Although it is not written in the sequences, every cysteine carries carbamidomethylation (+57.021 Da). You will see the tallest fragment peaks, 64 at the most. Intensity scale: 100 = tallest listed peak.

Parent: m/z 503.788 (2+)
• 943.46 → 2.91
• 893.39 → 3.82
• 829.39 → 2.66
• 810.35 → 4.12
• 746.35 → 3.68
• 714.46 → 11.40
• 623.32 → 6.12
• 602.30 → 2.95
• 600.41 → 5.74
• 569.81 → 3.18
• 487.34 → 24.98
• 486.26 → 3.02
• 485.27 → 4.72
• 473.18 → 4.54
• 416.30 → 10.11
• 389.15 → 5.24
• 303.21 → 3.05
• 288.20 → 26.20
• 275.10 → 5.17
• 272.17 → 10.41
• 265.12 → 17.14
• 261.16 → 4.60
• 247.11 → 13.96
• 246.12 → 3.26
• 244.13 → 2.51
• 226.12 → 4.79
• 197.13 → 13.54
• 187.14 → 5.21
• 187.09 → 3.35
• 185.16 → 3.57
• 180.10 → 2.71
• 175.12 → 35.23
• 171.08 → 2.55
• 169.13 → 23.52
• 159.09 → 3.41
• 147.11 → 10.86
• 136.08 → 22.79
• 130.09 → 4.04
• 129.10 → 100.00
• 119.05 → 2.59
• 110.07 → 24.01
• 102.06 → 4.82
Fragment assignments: 175.12: y1, 303.21: y2, 416.30: y3, 487.34: y4, 600.41: y5, 714.46: y6, 275.10: b2-H2O, 389.15: b3-H2O, 102.06: a1, 265.12: a2, 136.08: Imm-Y
Putative peptide: EYNLALKR (almost certain)
Explained intensity: 32%
Backbone bonds with an ion: 6 of 7
From protein: Leucine-rich repeat-containing protein 41 (LRRC41, Q15345)
Protein positions: 641-648
Observed mass: 1005.561 Da

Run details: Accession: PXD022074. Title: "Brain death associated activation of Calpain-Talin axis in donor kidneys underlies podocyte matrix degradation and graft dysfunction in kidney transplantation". The material is from Homo sapiens. Conditions of this sample: run type: fraction series; material: kidney cortex biopsy, pooled; fraction: gel slice 08. Protease used: trypsin. Tandem mass spectra were obtained on Q Exactive HF.